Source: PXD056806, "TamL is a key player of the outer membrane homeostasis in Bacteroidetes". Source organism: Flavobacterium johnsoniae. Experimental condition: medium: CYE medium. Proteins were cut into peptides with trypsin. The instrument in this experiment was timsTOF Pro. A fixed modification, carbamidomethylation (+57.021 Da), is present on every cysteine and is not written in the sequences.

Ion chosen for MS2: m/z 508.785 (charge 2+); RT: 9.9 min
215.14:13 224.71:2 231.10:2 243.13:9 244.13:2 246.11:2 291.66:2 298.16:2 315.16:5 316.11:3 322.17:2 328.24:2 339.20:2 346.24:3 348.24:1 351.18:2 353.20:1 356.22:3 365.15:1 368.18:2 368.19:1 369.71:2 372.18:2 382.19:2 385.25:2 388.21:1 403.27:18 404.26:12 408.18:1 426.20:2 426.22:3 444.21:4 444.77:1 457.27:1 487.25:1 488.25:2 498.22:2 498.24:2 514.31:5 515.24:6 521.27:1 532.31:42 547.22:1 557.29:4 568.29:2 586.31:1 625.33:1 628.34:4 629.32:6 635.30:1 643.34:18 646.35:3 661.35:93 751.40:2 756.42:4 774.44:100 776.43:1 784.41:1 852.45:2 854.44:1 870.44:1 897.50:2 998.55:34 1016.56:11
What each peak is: 346.24 y3 +KAK, 403.27 y4 +G, 532.31 y5 +E, 661.35 y6 +E, 774.44 y7 +I, 243.13 b2 +EI, 356.22 b3 +I, 328.24 y3-H2O, 643.34 y6-H2O, 322.17 y6-H2O²⁺, 756.42 y7-H2O, 852.45 b8-H2O, 215.14 a2, 1016.56 p, 315.16 internal EGK, 444.21 internal EEGK
Putative IDs:
1. EIIEEGKAK, probability 99%
Chemical formula: C44H77N11O16 | Calculated mass: 1015.5550 Da | Cleavages seen: 5 of 8 | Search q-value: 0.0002 | Neutral mass: 1015.555 Da